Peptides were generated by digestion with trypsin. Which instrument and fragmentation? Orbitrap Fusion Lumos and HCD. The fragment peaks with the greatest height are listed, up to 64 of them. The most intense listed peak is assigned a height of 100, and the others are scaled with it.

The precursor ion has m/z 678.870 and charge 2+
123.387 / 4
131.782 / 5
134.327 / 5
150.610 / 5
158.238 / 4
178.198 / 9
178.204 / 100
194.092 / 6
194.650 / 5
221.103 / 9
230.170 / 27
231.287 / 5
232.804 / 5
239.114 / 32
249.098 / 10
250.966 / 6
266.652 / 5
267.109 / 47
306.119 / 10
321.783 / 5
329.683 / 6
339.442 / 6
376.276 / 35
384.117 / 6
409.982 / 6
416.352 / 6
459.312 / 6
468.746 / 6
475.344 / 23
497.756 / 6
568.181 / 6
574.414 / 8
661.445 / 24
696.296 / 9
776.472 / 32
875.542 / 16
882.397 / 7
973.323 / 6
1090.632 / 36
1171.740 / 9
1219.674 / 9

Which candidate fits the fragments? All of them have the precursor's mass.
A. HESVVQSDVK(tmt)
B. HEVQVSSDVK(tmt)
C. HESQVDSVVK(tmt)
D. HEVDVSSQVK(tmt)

HESQVDSVVK(tmt), choice C. b and y ions matched in the spectrum: 6 for A, 6 for B, 11 for C and 6 for D.

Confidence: confident
Peak identities:
267.109 b2
1090.632 y8
376.276 y1
239.114 a2
776.472 y5
230.170 intact tag
661.445 y4
475.344 y2
875.542 y6
249.098 b2-H2O
696.296 b6
1219.674 y9
574.414 y3
882.397 b8